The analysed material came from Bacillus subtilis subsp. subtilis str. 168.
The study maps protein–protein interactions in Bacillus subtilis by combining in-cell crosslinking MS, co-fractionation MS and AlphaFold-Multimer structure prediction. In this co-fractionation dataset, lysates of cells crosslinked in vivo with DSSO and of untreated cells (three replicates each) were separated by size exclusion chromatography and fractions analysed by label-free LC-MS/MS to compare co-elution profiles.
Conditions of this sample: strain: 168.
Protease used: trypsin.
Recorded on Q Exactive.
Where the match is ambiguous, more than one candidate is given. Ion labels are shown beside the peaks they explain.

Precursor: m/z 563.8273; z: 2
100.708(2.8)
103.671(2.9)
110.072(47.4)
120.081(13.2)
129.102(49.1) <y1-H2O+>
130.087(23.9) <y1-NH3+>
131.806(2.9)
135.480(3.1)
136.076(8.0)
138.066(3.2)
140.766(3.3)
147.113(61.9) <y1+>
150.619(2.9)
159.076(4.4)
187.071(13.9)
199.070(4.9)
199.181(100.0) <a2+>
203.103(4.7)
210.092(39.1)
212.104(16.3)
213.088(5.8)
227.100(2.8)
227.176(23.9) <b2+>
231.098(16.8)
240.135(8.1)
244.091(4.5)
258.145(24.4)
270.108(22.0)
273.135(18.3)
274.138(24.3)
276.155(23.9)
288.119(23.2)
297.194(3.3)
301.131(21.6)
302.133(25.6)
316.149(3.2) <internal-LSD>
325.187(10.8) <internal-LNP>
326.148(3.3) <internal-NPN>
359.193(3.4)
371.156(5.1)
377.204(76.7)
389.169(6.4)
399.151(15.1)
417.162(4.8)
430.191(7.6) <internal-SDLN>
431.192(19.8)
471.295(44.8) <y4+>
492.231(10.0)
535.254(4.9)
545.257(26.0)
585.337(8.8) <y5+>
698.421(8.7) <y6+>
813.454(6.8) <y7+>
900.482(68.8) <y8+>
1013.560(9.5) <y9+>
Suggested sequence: ILSDLNPNIK, 0.99
Elemental formula: C50H87N13O16
Backbone bonds with an ion: 7 of 9
Protein: Uncharacterized protein YxkC (yxkC, P94356)
Position in protein: 139-148
Taxon: Bacillus subtilis
Order not shown by the fragments: P7-I9